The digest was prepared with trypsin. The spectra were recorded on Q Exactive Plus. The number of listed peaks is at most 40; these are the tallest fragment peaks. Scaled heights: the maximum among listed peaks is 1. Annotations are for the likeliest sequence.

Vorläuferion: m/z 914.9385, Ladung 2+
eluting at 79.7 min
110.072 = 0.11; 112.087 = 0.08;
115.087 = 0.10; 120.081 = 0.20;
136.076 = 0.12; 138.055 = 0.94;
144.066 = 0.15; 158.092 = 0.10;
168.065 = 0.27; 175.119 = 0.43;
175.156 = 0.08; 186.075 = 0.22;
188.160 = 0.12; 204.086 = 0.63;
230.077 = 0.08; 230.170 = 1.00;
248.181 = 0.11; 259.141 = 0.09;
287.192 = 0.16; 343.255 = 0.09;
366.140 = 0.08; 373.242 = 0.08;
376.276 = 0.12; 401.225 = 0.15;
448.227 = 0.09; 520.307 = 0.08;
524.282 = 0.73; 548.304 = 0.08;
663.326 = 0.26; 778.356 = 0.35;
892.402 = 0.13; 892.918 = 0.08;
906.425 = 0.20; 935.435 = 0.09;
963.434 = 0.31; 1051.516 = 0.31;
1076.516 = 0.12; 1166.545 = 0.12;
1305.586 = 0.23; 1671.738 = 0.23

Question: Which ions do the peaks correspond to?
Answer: 112.087 is imm. R-NH3 | 120.081 is imm. F | 158.092 is y1-NH3 | 175.119 is y1 | 230.077 is int. DN | 230.170 is whole tag | 259.141 is y2-NH3 | 287.192 is b1 | 373.242 is a2 | 520.307 is a3 | 524.282 is y4 | 548.304 is b3 | 663.326 is b4 | 778.356 is b5 | 892.402 is b6 | 906.425 is prec-NH3++ | 935.435 is a7 | 963.434 is b7 | 1051.516 is y9 | 1076.516 is b8 | 1166.545 is y10 | 1305.586 is b10

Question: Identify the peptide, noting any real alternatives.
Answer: (+229.16)-GNFDDNAINDFTTR (99%)

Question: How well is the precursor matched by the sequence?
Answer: Compared with the calculated m/z (914.9368), the error amounts to +1.9 ppm.